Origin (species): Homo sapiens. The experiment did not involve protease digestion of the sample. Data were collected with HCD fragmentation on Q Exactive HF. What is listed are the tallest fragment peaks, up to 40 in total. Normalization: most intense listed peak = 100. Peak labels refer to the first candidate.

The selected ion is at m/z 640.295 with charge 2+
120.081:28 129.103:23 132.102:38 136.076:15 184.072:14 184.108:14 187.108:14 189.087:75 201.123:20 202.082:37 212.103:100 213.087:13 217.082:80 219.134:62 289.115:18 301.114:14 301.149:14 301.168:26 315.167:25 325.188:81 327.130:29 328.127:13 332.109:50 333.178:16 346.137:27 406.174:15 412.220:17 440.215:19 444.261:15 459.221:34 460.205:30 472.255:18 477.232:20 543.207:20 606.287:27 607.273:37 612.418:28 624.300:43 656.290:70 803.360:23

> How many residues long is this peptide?
12 residues.

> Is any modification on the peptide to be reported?
None.

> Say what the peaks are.
- int(PN), 212.103
- int(PNL), 325.188
- b2, 217.082
- a2, 189.087
- b6, 656.290
- y2, 219.134
- b3, 332.109
- y6, 624.300
- y1, 132.102
- y6-NH3, 607.273
- int(SN), 202.082
- y5-H2O, 459.221
- y5-NH3, 460.205
- int(DPN), 327.130
- imm. F, 120.081
- y6-H2O, 606.287
- int(GSNS), 346.137
- y3-H2O, 315.167
- b7, 803.360
- y5, 477.232
- b5, 543.207
- y2-H2O, 201.123
- int(DPNL), 440.215
- int(SNS), 289.115
- int(PNLF), 472.255
- y3, 333.178
- int(FGSN), 406.174
- int(SN-H2O), 184.072
- int(PN-CO), 184.108
- int(DP), 213.087

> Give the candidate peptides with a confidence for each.
SEDPNLFGSNSL
P(correct): 99%